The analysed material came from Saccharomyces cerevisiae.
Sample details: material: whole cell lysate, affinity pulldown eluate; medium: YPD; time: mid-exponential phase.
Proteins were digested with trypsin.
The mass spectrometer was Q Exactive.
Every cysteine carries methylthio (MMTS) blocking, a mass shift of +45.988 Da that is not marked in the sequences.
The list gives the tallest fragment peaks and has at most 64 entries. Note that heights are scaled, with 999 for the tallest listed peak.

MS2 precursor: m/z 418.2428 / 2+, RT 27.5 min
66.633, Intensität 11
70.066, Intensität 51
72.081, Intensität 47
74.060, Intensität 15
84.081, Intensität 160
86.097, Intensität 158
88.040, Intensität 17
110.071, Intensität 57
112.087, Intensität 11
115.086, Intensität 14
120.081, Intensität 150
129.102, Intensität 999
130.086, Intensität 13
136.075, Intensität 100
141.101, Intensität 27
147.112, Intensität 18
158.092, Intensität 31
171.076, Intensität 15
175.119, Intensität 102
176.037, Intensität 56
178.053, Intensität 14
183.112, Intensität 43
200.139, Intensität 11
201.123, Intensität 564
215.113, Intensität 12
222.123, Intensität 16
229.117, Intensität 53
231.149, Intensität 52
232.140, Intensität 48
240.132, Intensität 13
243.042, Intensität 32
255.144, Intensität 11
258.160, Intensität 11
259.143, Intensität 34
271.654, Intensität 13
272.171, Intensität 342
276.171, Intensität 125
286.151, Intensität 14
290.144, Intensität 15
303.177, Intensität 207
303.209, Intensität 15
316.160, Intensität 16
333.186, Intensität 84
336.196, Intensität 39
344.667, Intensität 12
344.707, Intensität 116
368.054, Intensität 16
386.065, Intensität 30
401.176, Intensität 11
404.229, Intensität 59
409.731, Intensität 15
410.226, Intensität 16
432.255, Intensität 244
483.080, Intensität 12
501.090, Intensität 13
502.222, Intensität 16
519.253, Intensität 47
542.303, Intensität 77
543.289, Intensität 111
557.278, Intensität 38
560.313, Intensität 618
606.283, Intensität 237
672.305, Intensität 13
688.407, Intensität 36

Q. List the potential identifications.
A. FKQVTGR, 0.99

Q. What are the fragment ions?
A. {"72.081": "imm(V)", "74.060": "imm(T)", "84.081": "imm(K-NH3)", "112.087": "imm(R-NH3)", "120.081": "imm(F)", "158.092": "y1-NH3", "175.119": "y1", "215.113": "y2-NH3", "232.140": "y2", "258.160": "b2-H2O", "259.143": "b2-NH3", "271.654": "y5-H2O++", "276.171": "b2", "316.160": "y3-NH3", "333.186": "y3", "336.196": "y6-NH3++", "344.707": "y6++", "404.229": "b3", "409.731": "precursor-NH3++", "432.255": "y4", "542.303": "y5-H2O", "543.289": "y5-NH3", "560.313": "y5", "688.407": "y6"}

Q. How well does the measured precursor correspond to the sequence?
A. Calculated m/z 418.2429 implies an error of -0.2 ppm.

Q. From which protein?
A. Tryptophan--tRNA ligase, cytoplasmic (WRS1, Q12109), residues 67 to 73.